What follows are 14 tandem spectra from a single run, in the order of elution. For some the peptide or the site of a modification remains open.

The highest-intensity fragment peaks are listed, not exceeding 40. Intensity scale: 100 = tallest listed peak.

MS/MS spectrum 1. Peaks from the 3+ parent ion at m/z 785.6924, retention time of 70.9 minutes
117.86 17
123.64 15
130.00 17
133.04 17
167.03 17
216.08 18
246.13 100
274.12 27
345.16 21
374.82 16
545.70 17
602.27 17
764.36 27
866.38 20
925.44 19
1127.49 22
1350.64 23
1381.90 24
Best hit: C[Carbamidomethyl]LAQEC[Carbamidomethyl]NKPQEAFGFEQAAR picked at isotope +1 (high)
Source protein: Lysine-specific demethylase 5B (Kdm5b, Q80Y84); Protein positions: 356-375; Order taken from the database: C1-L2, Q4-E5, C6-K8, P9-A12, F13-R20
Assigned peaks: a2+ = 246.13 | b2+ = 274.12 | y12+ = 1350.64 | b3+ = 345.16 | y8+ = 925.44 | b5+ = 602.27 | a1+ = 133.04

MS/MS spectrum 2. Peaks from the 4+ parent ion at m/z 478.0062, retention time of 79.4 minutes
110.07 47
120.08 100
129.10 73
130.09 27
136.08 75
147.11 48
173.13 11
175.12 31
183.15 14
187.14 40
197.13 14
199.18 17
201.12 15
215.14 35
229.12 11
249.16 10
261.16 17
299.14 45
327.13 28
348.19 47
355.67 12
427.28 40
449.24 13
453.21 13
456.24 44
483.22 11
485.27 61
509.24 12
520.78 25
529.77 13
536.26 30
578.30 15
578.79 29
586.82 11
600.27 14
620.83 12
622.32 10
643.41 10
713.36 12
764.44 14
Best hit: KQELFHQFISLSTSGGK picked at isotope +2 (high); YYVTIIDAPGHRDFIK picked at isotope +1 (very low)
Source protein: HEAT repeat-containing protein 1 (Heatr1, G3X9B1); Protein positions: 456-472; Order taken from the database: K1-Q7, I9-L11
Assigned peaks for the leading candidate: b2-H2O++ = 120.08 | y1-H2O+ = 129.10 | y1+ = 147.11 | immonium H = 110.07 | y4+ = 348.19 | b7++ = 456.24 | y6+ = 536.26 | y1-NH3+ = 130.09 | y3+ = 261.16 | y5+ = 449.24 | b8++ = 529.77 | b10-H2O++ = 620.83 | y12-H2O++ = 622.32

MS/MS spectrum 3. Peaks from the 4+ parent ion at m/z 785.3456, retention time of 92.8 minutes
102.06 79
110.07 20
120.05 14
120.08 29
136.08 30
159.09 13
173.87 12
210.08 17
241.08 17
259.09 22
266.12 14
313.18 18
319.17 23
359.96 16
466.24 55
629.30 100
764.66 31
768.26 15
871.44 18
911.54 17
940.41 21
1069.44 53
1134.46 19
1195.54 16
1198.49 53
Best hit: KEDYQVDELSREEEEEEEEIYFSGR picked at isotope +1 (high)
Source protein: Condensin-2 complex subunit D3 (Ncapd3, Q6ZQK0); Protein positions: 184-208; Order taken from the database: K1-E15, S23-R25
Assigned peaks: y5+ = 629.30 | immonium E = 102.06 | y4+ = 466.24 | b17++ = 1069.44 | b19++ = 1198.49 | immonium Y = 136.08 | immonium F = 120.08 | y3+ = 319.17 | int. EE = 259.09 | b15++ = 940.41 | y7+ = 871.44 | int. EE-H2O = 241.08

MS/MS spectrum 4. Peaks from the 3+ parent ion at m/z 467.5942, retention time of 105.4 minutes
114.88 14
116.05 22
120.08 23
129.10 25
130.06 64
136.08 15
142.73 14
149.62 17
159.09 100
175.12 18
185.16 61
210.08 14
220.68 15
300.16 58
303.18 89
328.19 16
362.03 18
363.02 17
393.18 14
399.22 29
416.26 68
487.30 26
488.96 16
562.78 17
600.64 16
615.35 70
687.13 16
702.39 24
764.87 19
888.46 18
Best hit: VLDAIWSGAALGAR picked at isotope +1 (very high)
Source protein: Nucleolar protein 9 (Nop9, Q8BMC4); Protein positions: 564-577; Order taken from the database: V1-D3, G8-A9, G12-A13
Assigned peaks: immonium W = 159.09 | y3+ = 303.18 | y7+ = 615.35 | y4+ = 416.26 | a2+ = 185.16 | int. LDA = 300.16 | b4+ = 399.22 | y5+ = 487.30 | y8+ = 702.39 | y1+ = 175.12 | y9+ = 888.46 | b3+ = 328.19

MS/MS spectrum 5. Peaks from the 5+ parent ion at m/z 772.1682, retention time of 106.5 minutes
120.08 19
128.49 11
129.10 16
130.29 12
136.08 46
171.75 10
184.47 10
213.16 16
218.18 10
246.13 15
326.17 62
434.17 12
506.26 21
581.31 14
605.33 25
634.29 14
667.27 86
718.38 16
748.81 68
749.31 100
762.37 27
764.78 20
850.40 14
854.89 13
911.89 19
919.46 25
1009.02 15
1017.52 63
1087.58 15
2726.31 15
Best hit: KC[Carbamidomethyl]C[Carbamidomethyl]NHPYMIEYPIDPVTQEFKIDEELVTNSGK picked at isotope +2 (low)
Assigned peaks: b11++ 13C = 749.31 | b10++ = 667.27 | b11++ = 748.81 | y18++ = 1017.52 | int. PID = 326.17 | immonium Y = 136.08 | y6+ = 605.33 | y16++ = 919.46 | y5+ = 506.26 | immonium F = 120.08 | int. LV = 213.16 | y1-H2O+ = 129.10

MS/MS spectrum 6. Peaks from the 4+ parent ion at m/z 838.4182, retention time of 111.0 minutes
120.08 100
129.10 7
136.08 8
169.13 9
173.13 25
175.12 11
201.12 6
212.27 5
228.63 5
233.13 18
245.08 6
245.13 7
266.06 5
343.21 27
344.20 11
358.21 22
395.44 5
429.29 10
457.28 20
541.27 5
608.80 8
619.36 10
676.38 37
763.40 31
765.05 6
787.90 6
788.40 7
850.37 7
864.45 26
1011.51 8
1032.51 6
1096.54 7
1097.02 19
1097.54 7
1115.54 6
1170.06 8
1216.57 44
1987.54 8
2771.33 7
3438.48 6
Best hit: M[Oxidation]LQTDPTARPTIHELLNDEFFTSGYIPAR picked at isotope +1 (moderate); MLQTDPTARPTIH[Oxidation]ELLNDEFFTSGYIPAR picked at isotope +1 (very low)
Assigned peaks for the leading candidate: immonium F = 120.08 | y6+ = 676.38 | y7+ = 763.40 | y3+ = 343.21 | y8+ = 864.45 | a2+ = 233.13 | y1+ = 175.12 | y5+ = 619.36 | y9+ = 1011.51 | immonium Y = 136.08 | b20++ = 1170.06 | b19++ = 1096.54 | int. DE = 245.08

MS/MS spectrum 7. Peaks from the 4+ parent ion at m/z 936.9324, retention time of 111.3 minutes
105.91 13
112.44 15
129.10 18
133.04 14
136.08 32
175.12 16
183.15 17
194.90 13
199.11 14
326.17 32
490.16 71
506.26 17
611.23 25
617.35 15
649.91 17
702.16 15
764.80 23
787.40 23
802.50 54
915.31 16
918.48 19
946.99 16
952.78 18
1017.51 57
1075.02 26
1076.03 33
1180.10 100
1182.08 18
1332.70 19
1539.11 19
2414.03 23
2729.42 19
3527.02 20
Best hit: C[Carbamidomethyl]C[Carbamidomethyl]NHPYM[Oxidation]IEYPIDPVTQEFKIDEELVTNSGK picked at isotope +2 (low)
Assigned peaks: y21++ = 1180.10 | b7++ = 490.16 | int. PID = 326.17 | immonium Y = 136.08 | b9++ = 611.23 | y12+ = 1332.70 | y1-H2O+ = 129.10 | y5+ = 506.26 | a1+ = 133.04

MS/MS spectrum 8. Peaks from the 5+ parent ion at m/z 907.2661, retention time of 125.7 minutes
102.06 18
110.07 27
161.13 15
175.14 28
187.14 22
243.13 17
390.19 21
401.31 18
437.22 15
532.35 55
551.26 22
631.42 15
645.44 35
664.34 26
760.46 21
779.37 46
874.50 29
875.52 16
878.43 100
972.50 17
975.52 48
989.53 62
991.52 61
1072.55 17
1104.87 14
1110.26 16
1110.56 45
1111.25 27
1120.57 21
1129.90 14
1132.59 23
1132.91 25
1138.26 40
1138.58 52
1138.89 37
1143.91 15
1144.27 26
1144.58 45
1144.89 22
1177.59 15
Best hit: LGEHNIDVLEGNEQFINAAKIITH[Carbamidomethyl]PNFNGNTLDNDIMLIK (very low); LGEHNIDVLEGNEQFINAAK[Carbamidomethyl]IITHPNFNGNTLDNDIMLIK (very low)
Assigned peaks for the leading candidate: b8+ = 878.43 | b9+ = 991.52 | b7+ = 779.37 | b21-H2O++ = 1144.58 | y30+++ = 1138.26 | immonium H = 110.07 | b6+ = 664.34 | b5+ = 551.26 | y3++ = 187.14 | b7++ = 390.19 | b10+ = 1120.57 | immonium E = 102.06 | b11+ = 1177.59 | b4+ = 437.22

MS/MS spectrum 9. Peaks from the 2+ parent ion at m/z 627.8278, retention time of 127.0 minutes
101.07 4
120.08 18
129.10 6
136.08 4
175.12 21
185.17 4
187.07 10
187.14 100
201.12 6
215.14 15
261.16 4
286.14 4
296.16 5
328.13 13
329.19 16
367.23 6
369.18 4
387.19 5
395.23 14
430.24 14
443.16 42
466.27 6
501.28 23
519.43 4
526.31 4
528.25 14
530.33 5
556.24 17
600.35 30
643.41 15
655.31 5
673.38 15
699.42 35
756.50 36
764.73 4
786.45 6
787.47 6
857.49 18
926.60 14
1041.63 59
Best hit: C[Pyro-carbamidomethyl]LADIVVATPGR (moderate)
Assigned peaks: b4+ = 443.16 | y7+ = 699.42 | y6+ = 600.35 | y5+ = 501.28 | y1+ = 175.12 | b5+ = 556.24 | y3+ = 329.19 | y4+ = 430.24 | a5+ = 528.25 | b3+ = 328.13 | b6+ = 655.31

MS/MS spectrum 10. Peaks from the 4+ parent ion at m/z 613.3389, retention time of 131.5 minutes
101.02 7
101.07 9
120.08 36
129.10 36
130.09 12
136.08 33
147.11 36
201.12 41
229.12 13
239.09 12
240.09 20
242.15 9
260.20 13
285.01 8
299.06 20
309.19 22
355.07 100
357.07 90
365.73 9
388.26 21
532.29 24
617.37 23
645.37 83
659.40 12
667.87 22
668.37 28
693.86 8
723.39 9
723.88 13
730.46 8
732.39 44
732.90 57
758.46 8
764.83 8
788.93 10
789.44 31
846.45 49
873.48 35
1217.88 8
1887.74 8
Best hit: LRDFLLDIEDRIYQGTLGAIK picked at isotope +1 (very high)
Source protein: Bromodomain adjacent to zinc finger domain protein 1A (Baz1a, O88379); Protein positions: 981-1001; Order taken from the database: L1-F4, D10-R11, I12-Q14, G15-L17, G18-A19
Assigned peaks: b5+ = 645.37 | y15++ = 846.45 | y13++ = 732.39 | int. LD-CO = 201.12 | y1+ = 147.11 | immonium F = 120.08 | y1-H2O+ = 129.10 | b7+ = 873.48 | immonium Y = 136.08 | y14++ 13C = 789.44 | y12++ 13C = 668.37 | b4+ = 532.29 | a5+ = 617.37 | y12++ = 667.87 | y4+ = 388.26 | y2+ = 260.20 | int. LD = 229.12 | y13-NH3++ = 723.88 | y1-NH3+ = 130.09 | y7+ = 659.40 | y14++ = 788.93 | int. LGA = 242.15 | y13-H2O++ = 723.39 | immonium Q = 101.07 | b6+ = 758.46 | a6+ = 730.46 | b11++ = 693.86

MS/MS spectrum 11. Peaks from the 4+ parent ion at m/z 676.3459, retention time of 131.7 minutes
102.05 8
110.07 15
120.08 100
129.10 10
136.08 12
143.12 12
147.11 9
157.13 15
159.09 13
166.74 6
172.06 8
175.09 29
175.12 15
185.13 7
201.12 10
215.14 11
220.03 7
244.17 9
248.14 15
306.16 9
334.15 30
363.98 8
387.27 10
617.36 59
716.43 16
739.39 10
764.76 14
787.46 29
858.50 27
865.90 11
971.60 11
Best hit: FWESNSAAHKEIC[Carbamidomethyl]AVLAAVTEVIR picked at isotope +1 (moderate); FWESN[Deamidated]SAAHKEIC[Carbamidomethyl]AVLAAVTEVIR (very low)
Source protein: RRP12-like protein (Rrp12, Q6P5B0); Protein positions: 113-136
Assigned peaks for the leading candidate: immonium F = 120.08 | y5+ = 617.36 | b2+ = 334.15 | y7+ = 787.46 | y8+ = 858.50 | y6+ = 716.43 | immonium H = 110.07 | y1+ = 175.12 | int. LA-CO = 157.13 | immonium W = 159.09 | b15++ = 865.90 | y9+ = 971.60 | y3+ = 387.27 | int. VT = 201.12 | a2+ = 306.16 | immonium E = 102.05 | int. LA = 185.13

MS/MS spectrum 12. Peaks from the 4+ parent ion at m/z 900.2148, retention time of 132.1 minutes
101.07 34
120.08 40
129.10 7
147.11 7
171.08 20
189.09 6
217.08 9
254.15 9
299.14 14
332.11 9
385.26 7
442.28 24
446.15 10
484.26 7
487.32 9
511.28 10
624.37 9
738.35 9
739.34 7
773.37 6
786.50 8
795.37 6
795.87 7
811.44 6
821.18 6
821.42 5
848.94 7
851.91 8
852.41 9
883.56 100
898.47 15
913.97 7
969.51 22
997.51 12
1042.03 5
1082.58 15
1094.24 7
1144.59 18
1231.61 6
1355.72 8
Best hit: STQPGVVASQ[Deamidated]VLDLRDEEFAVSSVLASDVIHATR (very low); STQPGVVASQVLDLRDEEFAVSSVLASDVIHATR picked at isotope +1 (very low)
Assigned peaks for the leading candidate: immonium F = 120.08 | immonium Q = 101.07 | y9+ = 969.51 | b2-H2O+ = 171.08 | y10+ = 1082.58 | y8+ = 898.47 | b3-H2O+ = 299.14 | int. PGVVAS = 511.28 | int. PGV = 254.15 | y13+ = 1355.72 | y4+ = 484.26 | b2+ = 189.09 | y7+ = 811.44 | y31++++ = 821.18

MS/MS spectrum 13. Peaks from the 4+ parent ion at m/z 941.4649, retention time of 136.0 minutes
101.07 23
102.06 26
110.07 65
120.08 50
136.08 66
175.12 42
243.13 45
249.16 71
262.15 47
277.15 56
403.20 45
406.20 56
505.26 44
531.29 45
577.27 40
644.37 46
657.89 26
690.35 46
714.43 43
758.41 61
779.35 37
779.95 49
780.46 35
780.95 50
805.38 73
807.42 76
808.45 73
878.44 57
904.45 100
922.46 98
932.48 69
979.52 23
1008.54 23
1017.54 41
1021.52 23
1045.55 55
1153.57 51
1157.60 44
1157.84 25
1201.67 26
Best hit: YLEVVLNTLQQASQAQVDKSDFDM[Oxidation]VDYLNELR picked at isotope +2 (high)
Source protein: Importin subunit beta-1 (Kpnb1, P70168); Protein positions: 731-762; Order taken from the database: Y1-L2, V5-M24, D26-Y27, N29-L31
Assigned peaks: y7-H2O+ = 904.45 | y7+ = 922.46 | a2+ = 249.16 | immonium Y = 136.08 | b2+ = 277.15 | b3+ = 406.20 | immonium F = 120.08 | y5+ = 644.37 | y4+ = 531.29 | b4+ = 505.26 | y1+ = 175.12 | immonium E = 102.06 | immonium Q = 101.07 | y8+ = 1021.52

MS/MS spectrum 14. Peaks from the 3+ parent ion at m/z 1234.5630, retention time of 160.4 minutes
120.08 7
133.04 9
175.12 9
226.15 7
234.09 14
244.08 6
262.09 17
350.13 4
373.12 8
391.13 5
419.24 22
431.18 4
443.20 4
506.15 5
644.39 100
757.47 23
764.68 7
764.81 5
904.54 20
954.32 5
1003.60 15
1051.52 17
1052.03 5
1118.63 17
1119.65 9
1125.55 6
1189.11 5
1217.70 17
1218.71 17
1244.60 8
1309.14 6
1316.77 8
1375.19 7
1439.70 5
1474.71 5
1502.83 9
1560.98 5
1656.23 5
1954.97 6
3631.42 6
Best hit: C[Carbamidomethyl]TEDM[Oxidation]TAEELQQFFC[Carbamidomethyl]Q[Deamidated]YGEVVDVFIPKPFR picked at isotope +1 (low); C[Carbamidomethyl]TEDM[Oxidation]TAEELQQFFC[Carbamidomethyl]QYGEVVDVFIPKPFR picked at isotope +2 (very low)
Source protein: TAR DNA-binding protein 43 (Tardbp, Q921F2); Protein positions: 198-227
Assigned peaks for the leading candidate: y5+ = 644.39 | y6+ = 757.47 | y3+ = 419.24 | y7+ = 904.54 | y9+ = 1118.63 | y10+ 13C = 1218.71 | y17++ = 1051.52 | b2+ = 262.09 | y10+ = 1217.70 | y8+ = 1003.60 | a2+ = 234.09 | y13+ = 1502.83 | y1+ = 175.12 | a1+ = 133.04 | y11+ = 1316.77 | y20-NH3++ = 1244.60 | b3-H2O+ = 373.12 | int. PK = 226.15 | immonium F = 120.08 | y16+ = 1954.97 | b2-H2O+ = 244.08 | b3+ = 391.13 | b8+ = 954.32 | b4+ = 506.15

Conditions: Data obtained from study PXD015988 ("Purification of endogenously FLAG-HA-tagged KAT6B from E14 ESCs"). The sample under study is from Mus musculus. Nuclear extract, anti-FLAG bead pull-down, 3xFLAG peptide elution, SDS-PAGE, in-gel trypsin digestion, StageTip cleanup; nanoLC on 50 cm EASY-Spray column, Orbitrap Fusion Lumos DDA with HCD and ion trap MS2. Sample conditions: strain: E14 embryonic stem cells; material: nuclear extract; genotype: endogenous N-terminal FLAG-HA-tagged Kat6b; treatment: FLAG affinity purification, bait KAT6B; extract: anti-FLAG pull-down eluate, in-gel trypsin digest. The peptides result from digestion with trypsin. Acquisition details: instrument Orbitrap Fusion Lumos, fragmentation HCD.